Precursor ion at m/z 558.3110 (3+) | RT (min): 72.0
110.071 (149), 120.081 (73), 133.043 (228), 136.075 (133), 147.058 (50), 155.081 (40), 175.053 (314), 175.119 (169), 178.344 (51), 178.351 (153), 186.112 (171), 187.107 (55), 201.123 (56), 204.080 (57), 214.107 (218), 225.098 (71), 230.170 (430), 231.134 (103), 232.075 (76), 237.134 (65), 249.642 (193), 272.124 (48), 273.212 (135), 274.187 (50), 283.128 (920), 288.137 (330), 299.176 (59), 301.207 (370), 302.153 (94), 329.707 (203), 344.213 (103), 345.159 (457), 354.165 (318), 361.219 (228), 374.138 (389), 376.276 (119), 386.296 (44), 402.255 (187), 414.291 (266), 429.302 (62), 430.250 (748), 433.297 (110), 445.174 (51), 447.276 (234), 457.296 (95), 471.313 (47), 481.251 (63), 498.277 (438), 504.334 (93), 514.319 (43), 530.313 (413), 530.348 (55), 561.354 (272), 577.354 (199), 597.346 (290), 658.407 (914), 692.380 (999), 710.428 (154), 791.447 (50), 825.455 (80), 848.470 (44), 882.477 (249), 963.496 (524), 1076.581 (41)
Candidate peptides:
  [TMT6plex]-ALYDVGDIVHSVR - secure, 99%
Calculated monoisotopic mass: 1671.9147 Da
Mass error: -2.1 ppm
Cleavages seen: 12 of 12
Measured neutral mass: 1671.911 Da
Residues whose order the peaks leave open: none
Peak labels: 175.119 y1, 274.187 y2, 361.219 y3, 498.277 y4, 249.642 y4(2+), 597.346 y5, 299.176 y5(2+), 710.428 y6, 825.455 y7, 882.477 y8, 301.207 b1, 414.291 b2, 577.354 b3, 692.380 b4, 791.447 b5, 848.470 b6, 963.496 b7, 1076.581 b8, 481.251 y4-NH3, 273.212 a1, 386.296 a2, 272.124 int(DVG), 110.071 imm. H, 136.075 imm. Y, 230.170 whole tag

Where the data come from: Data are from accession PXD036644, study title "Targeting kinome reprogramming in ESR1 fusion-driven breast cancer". The study covers Homo sapiens and Mus musculus. Cryo-pulverized tumors lysed in 8M urea, LysC/trypsin digested, TMT11 labelled, high-pH RP fractionated (96 to 25 fractions); Fe-NTA phosphopeptide enrichment; Easy-nLC 1200 with Orbitrap Fusion Lumos, HCD. Sample details: material: patient-derived xenograft tumor; clinical group: ER-positive breast cancer; fraction: 04. Digestion enzyme: trypsin. Fragmentation = HCD.